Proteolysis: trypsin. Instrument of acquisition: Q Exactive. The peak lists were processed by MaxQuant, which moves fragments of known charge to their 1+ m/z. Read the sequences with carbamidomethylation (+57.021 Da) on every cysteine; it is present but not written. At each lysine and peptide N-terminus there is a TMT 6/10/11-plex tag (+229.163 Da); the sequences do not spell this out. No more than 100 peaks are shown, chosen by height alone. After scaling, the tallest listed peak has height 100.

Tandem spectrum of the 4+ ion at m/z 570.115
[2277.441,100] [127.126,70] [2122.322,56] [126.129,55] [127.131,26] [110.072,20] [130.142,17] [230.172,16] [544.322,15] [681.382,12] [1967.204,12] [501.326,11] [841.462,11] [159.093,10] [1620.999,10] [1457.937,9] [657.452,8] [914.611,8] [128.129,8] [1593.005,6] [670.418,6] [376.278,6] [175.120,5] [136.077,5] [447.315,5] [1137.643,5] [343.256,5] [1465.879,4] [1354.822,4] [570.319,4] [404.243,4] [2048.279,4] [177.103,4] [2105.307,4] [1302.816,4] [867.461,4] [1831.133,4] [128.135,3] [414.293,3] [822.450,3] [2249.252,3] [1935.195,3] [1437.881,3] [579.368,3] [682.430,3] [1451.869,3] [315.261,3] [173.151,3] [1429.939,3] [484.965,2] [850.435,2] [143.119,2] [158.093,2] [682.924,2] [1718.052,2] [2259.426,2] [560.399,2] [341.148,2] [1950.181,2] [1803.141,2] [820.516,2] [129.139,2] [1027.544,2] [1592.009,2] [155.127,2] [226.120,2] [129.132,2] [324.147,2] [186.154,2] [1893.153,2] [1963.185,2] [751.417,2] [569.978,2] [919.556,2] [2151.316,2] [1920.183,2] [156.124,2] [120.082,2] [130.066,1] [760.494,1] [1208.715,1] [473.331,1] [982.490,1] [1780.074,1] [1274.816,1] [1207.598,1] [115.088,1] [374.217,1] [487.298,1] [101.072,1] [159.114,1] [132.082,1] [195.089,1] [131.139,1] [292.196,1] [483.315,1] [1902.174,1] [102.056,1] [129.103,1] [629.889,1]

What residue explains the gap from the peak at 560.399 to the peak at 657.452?
It works out to 97.053, which fits proline (P) (residue mass 97.053).

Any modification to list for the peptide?
No, nothing to report.

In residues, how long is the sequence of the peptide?
Its length is 12 residues.

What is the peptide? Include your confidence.
IVKDGKEYPLAK
P(correct): 99%
Not ruled out: none found

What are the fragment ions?
102.056 -> immonium E | 126.129 -> reporter ion | 127.126 -> reporter ion | 127.131 -> reporter ion | 128.129 -> reporter ion | 128.135 -> reporter ion | 129.132 -> reporter ion | 129.139 -> reporter ion | 130.142 -> reporter ion | 131.139 -> reporter ion | 136.077 -> immonium Y | 230.172 -> intact tag | 315.261 -> a1 | 343.256 -> b1 | 376.278 -> y1 | 447.315 -> y2 | 560.399 -> y3 | 657.452 -> y4 | 682.430 -> y8 2+ | 820.516 -> y5 | 914.611 -> b4 | 1429.939 -> a7 | 1457.937 -> b7 | 1593.005 -> a8 | 1620.999 -> b8 | 1718.052 -> b9 | 1803.141 -> a10 | 1831.133 -> b10 | 1902.174 -> b11 | 1935.195 -> y11 | 2277.441 -> p

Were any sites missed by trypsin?
Yes: after K3 and K6 (2 in all).